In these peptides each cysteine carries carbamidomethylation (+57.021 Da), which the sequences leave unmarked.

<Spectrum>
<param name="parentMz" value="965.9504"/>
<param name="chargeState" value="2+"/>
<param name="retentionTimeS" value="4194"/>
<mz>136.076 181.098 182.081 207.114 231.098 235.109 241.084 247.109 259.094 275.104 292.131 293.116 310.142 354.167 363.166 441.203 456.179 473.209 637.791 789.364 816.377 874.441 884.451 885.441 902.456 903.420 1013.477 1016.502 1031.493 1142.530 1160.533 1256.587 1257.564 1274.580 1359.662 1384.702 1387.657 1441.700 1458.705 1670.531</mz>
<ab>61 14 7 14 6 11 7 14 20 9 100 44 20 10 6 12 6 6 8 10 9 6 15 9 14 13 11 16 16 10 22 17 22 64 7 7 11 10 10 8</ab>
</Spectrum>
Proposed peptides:
1) EELSSDKLEENIAYQY | confident
Mass error: +1.0 ppm | Cleavages seen: 10 of 15 | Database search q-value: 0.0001 | Protein match: Glucose-6-phosphate isomerase (pgi, A0AA40JMI2) | Location: 233-248 | Species: Staphylococcus aureus | Observed mass: 1929.886 Da | Residues whose order the peaks leave open: L3-K7
Labelled peaks: 182.081 [y(1)], 310.142 [y(2)], 473.209 [y(3)], 1142.530 [y(9)], 259.094 [b(2)], 789.364 [b(7)], 902.456 [b(8)], 1031.493 [b(9)], 1160.533 [b(10)], 1274.580 [b(11)], 637.791 [b(11)^2], 1387.657 [b(12)], 1458.705 [b(13)], 292.131 [y(2)-H2O], 293.116 [y(2)-NH3], 456.179 [y(3)-NH3], 241.084 [b(2)-H2O], 354.167 [b(3)-H2O], 441.203 [b(4)-H2O], 884.451 [b(8)-H2O], 1013.477 [b(9)-H2O], 1256.587 [b(11)-H2O], 1257.564 [b(11)-NH3], 231.098 [a(2)], 1359.662 [a(12)], 207.114 [internal AY-CO], 235.109 [internal AY], 363.166 [internal AYQ], 136.076 [immonium Y]

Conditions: Species: Staphylococcus aureus. The study asks how Staphylococcus aureus maintains population fitness in stationary phase after growth with excess glucose, proposing that acetate-induced protein damage triggers ClpXP-dependent cell death by degrading antioxidant capacity. Proteomes of a clpP mutant and wild type were compared in stationary phase, with three biological replicates per group. The proteins underwent trypsin digestion. MS instrument: Orbitrap Fusion Lumos.